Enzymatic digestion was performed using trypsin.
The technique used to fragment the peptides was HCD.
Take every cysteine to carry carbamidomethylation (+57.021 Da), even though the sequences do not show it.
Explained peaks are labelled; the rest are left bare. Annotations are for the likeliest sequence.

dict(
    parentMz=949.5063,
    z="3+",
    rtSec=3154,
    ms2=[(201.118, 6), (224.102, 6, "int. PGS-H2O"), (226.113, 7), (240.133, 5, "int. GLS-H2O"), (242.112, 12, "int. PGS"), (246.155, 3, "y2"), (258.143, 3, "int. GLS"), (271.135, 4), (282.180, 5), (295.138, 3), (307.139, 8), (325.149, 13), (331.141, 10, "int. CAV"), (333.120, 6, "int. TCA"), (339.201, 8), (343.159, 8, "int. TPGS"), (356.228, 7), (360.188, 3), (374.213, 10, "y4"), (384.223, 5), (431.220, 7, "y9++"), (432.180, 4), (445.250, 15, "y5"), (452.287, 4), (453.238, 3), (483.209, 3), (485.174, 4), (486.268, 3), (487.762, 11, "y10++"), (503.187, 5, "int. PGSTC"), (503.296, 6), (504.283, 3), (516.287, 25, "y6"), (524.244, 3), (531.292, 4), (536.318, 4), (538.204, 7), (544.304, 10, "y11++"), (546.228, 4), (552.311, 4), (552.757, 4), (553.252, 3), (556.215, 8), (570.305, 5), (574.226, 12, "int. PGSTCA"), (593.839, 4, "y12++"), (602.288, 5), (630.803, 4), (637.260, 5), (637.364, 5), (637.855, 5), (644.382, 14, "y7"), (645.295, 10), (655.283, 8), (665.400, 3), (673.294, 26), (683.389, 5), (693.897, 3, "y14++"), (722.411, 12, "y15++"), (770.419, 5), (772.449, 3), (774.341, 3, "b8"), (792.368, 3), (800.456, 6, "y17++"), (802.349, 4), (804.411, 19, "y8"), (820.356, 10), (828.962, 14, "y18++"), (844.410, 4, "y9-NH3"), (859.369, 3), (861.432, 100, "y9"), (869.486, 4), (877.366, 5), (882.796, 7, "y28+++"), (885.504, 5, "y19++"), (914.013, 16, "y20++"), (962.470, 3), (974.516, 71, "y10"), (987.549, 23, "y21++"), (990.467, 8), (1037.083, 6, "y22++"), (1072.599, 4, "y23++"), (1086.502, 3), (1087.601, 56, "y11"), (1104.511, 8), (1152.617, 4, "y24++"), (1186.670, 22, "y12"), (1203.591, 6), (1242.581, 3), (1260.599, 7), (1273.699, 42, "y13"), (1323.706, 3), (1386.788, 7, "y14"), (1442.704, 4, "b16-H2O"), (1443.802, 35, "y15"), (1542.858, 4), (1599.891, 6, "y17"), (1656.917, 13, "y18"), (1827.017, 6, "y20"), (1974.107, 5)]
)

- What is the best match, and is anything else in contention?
  VTPGSTCAVFGLGGVGLSVIIGCKAAGAAR
Estimated confidence: 0.98
Next best: none